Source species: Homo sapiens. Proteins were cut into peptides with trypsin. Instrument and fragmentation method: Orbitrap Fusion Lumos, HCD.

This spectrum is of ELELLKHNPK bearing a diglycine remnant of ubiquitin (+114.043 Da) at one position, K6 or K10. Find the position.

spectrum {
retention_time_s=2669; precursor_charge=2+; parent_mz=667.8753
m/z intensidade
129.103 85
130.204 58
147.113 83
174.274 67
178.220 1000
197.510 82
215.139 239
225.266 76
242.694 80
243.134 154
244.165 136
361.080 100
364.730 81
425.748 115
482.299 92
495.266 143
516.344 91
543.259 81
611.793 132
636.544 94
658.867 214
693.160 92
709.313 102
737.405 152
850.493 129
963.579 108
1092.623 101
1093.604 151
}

A fit to y1 at 147.113, y2 at 244.165 and y4 at 495.266 is obtained with K6 and not with K10. Modification site K6, peptide ELELLK(+114.04)HNPK.

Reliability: 99%
Annotated peaks: 147.113 (y1 +K), 244.165 (y2 +P), 495.266 (y4 +HN), 737.405 (y5 +K(+114.04)), 850.493 (y6 +L), 425.748 (y6++), 963.579 (y7 +L), 1092.623 (y8 +E), 243.134 (b2 +EL), 129.103 (y1-H2O), 215.139 (a2), 658.867 (p-H2O++)